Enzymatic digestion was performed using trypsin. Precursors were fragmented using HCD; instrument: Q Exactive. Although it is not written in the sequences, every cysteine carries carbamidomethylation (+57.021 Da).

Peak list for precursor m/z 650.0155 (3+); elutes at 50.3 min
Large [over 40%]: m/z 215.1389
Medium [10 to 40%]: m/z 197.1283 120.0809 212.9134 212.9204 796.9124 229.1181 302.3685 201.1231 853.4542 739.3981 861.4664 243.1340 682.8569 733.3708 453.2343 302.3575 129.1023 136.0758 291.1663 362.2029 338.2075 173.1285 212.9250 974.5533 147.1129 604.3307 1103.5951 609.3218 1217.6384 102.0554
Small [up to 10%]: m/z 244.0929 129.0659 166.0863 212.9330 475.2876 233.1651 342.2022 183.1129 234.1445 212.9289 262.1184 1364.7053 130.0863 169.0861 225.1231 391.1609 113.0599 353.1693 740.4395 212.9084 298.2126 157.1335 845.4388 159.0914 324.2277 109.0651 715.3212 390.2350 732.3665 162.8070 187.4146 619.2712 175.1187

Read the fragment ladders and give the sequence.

Taking the precursor at m/z 650.0155 with its charge of 3+, we get a neutral mass of 1947.025 Da.

y-ion series, C-terminus onward, starting at 19.018 (water plus a proton):
y1 147.1129: +128.0951 = K
y2 234.1445: +87.0316 = S
y3 291.1663: +57.0218 = G
y4 362.2029: +71.0366 = A
y5 475.2876: +113.0847 = L/I
y6 604.3307: +129.0431 = E
y7 733.3708: +129.0401 = E
y8 861.4664: +128.0956 = K
y9 974.5533: +113.0869 = L/I
y10 1103.5951: +129.0418 = E
y11 1217.6384: +114.0433 = N
y12 1364.7053: +147.0669 = F
MH+ exceeds the last y ion by 583.33, corresponding to residues not identified by this step

b ladder as read from the N-terminus, with a proton (1.007) as the base:
b2 243.1340: +242.1267 = a gap that may be E + L/I, or K + N (this step gives no order)
b? 845.4388: +602.3048 = residues not identified by this step

Given the precursor mass, the b ion at 243.1340 and the y ion at 1364.7053 break bonds that are 341.20 apart: residues not identified by this step

These steps get as far as [gap 242.1267][gap 341.20]FNELKEELAGSK, leaving the gaps open. L stands for leucine or isoleucine, which have the same mass.

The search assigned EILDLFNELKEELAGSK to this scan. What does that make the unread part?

Gap 242.1267 -> EI (242.127)
Gap 341.20 -> LDL (341.195)
Calculated mass 1947.020 Da; observed 1947.025 Da.

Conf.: very high, 99%
Matched peaks:
a2	215.1389
Imm-F	120.0809
y14^2	796.9124
int LD	229.1181
int LD-CO	201.1231
y15^2	853.4542
y13^2	739.3981
y8	861.4664
b2	243.1340
y12^2	682.8569
y7	733.3708
b4-H2O	453.2343
y1-H2O	129.1023
y3	291.1663
y4	362.2029
b3-H2O	338.2075
y9	974.5533
y1	147.1129
y6	604.3307
y10	1103.5951
y11^2	609.3218
y11	1217.6384
a1	102.0554
int NE	244.0929
int AG	129.0659
y5	475.2876
int ILD	342.2022
y2	234.1445
int FN	262.1184
y12	1364.7053
y1-NH3	130.0863
b2-H2O	225.1231
int FNE	391.1609
b7	845.4388